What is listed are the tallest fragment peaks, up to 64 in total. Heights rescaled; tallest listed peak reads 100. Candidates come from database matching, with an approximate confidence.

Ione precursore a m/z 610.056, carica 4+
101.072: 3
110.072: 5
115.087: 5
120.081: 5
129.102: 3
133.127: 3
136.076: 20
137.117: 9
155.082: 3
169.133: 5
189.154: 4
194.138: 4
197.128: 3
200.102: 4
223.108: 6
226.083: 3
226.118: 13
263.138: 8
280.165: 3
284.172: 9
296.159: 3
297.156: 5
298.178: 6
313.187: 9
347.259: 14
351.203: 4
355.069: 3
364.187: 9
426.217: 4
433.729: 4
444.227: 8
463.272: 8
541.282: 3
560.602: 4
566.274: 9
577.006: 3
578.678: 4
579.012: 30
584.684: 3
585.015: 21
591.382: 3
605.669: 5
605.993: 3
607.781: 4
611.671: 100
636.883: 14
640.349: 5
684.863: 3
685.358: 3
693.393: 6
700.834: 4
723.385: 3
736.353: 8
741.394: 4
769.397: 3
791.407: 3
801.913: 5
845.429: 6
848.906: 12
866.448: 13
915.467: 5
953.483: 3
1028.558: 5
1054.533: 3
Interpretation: QALMPVTPQASVC[+57.0215]TSPGQGKDHK, 0.99
Calculated mass: 2436.1890 Da
Backbone bonds with an ion: 14 of 22
From protein: Serine/threonine-protein kinase D3 (PRKD3, O94806)
Fragment annotation:
101.072: 3 "a1"
110.072: 5 "immonium H"
115.087: 5 "?"
120.081: 5 "?"
129.102: 3 "y1-H2O"
133.127: 3 "?"
136.076: 20 "?"
137.117: 9 "?"
155.082: 3 "?"
169.133: 5 "?"
189.154: 4 "?"
194.138: 4 "?"
197.128: 3 "?"
200.102: 4 "b2"
223.108: 6 "?"
226.083: 3 "?"
226.118: 13 "?"
263.138: 8 "?"
280.165: 3 "PVT-H2O internal"
284.172: 9 "y2"
296.159: 3 "b3-NH3"
297.156: 5 "PQA internal"
298.178: 6 "PVT internal"
313.187: 9 "b3"
347.259: 14 "?"
351.203: 4 "?"
355.069: 3 "?"
364.187: 9 "?"
426.217: 4 "b4-H2O"
433.729: 4 "y8(2+)"
444.227: 8 "b4"
463.272: 8 "?"
541.282: 3 "b5"
560.602: 4 "?"
566.274: 9 "y16(3+)"
577.006: 3 "?"
578.678: 4 "?"
579.012: 30 "?"
584.684: 3 "?"
585.015: 21 "?"
591.382: 3 "?"
605.669: 5 "?"
605.993: 3 "?"
607.781: 4 "y11(2+)"
611.671: 100 "?"
636.883: 14 "?"
640.349: 5 "b6"
684.863: 3 "?"
685.358: 3 "?"
693.393: 6 "?"
700.834: 4 "y13(2+)"
723.385: 3 "b7-H2O"
736.353: 8 "y14(2+)"
741.394: 4 "b7"
769.397: 3 "y7"
791.407: 3 "?"
801.913: 5 "?"
845.429: 6 "?"
848.906: 12 "y16(2+)"
866.448: 13 "y8"
915.467: 5 "?"
953.483: 3 "y9"
1028.558: 5 "?"
1054.533: 3 "y10"

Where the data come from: Sample species: Homo sapiens. Recorded for this sample: extract: whole proteome; method: triplex SILAC (light/medium/heavy), basic reversed-phase fractionation, Q Exactive; silac mix: light DMSO, medium lenalidomide 1 uM, heavy lenalidomide 10 uM; fraction: 05. Enzyme: trypsin. Fragmentation used: HCD.